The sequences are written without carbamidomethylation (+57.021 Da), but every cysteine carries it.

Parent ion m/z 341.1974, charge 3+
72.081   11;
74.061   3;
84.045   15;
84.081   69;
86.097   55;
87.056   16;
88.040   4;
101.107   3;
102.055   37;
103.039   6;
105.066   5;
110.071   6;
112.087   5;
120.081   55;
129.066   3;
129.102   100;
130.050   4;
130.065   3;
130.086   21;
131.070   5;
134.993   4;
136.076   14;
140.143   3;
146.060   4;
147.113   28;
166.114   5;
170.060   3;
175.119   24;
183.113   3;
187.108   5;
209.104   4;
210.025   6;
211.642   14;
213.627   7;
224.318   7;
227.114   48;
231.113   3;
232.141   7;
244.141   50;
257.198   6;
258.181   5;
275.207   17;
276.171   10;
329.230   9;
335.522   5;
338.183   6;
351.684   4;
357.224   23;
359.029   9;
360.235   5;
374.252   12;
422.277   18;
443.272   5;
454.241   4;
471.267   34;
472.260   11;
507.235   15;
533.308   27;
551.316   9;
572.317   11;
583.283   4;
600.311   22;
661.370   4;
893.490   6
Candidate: SRLNEFKK
ID confidence: secure
Other contenders: none in contention
PTMs: none
Chemical formula: C45H76N14O13
Calculated monoisotopic mass: 1020.5716 Da
Intensity explained: 77%
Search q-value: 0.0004
From protein: Serine hydroxymethyltransferase, mitochondrial (SHM1, P37292)
Position in protein: 455-462
Species: Saccharomyces cerevisiae
Measured neutral mass: 1020.570 Da
Residues whose order the peaks leave open: S1-R2
Peak labels: 147.11: y1; 74.06: y1^2; 275.21: y2; 422.28: y3; 211.64: y3^2; 551.32: y4; 244.14: b2; 357.22: b3; 471.27: b4; 600.31: b5; 129.10: y1-H2O; 130.09: y1-NH3; 257.20: y2-H2O; 258.18: y2-NH3; 533.31: y4-H2O; 227.11: b2-NH3; 454.24: b4-NH3; 583.28: b5-NH3; 329.23: a3; 443.27: a4; 572.32: a5; 335.52: precursor-NH3^3; 276.17: internal-FK; 84.05: imm(E-H2O); 84.08: imm(K-NH3); 86.10: imm(L/I); 87.06: imm(N); 101.11: imm(K); 102.06: imm(E); 112.09: imm(R-NH3); 120.08: imm(F)

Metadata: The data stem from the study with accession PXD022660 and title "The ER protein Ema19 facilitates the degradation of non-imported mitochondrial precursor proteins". The study's record names Chlamydomonas reinhardtii and Saccharomyces cerevisiae. Conditions of this sample: material: cell lysate; medium: full medium with 2% glucose; extract: GFP-Trap co-immunoprecipitation, on-bead tryptic digest. For digestion, trypsin was used. The experiment used Q Exactive HF as its mass spectrometer. The peak lists were processed by MaxQuant, which moves fragments of known charge to their 1+ m/z.